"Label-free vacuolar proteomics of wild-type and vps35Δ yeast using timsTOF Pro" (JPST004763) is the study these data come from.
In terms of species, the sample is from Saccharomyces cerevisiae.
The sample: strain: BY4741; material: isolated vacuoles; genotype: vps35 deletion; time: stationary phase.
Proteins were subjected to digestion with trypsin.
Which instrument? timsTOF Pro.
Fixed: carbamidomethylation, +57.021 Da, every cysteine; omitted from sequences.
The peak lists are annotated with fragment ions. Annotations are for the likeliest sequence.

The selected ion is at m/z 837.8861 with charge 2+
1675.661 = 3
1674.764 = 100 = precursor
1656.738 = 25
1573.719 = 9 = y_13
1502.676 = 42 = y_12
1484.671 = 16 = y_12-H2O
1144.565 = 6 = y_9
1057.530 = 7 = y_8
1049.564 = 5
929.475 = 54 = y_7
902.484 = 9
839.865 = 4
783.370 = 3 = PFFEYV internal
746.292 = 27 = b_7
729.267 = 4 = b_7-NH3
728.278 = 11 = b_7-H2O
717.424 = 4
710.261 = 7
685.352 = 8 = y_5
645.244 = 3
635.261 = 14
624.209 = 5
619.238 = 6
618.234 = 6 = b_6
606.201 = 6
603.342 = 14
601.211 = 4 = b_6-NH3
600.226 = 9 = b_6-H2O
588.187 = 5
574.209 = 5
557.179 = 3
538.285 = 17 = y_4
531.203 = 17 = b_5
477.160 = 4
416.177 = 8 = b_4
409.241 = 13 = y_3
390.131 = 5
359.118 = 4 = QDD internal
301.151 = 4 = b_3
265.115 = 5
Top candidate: TAQDDSQPFFEYVK (secure)
PTMs: none
Calculated monoisotopic mass: 1673.7573 Da
Explained intensity: 73%
Cleavages seen: 10 of 13
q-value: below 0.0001
From protein: NADPH-dependent alpha-keto amide reductase (YDL124W, Q07551)
Species: Saccharomyces cerevisiae
Neutral mass: 1673.758 Da
Order not fixed by the main ion series: P8-F9, Y12-K14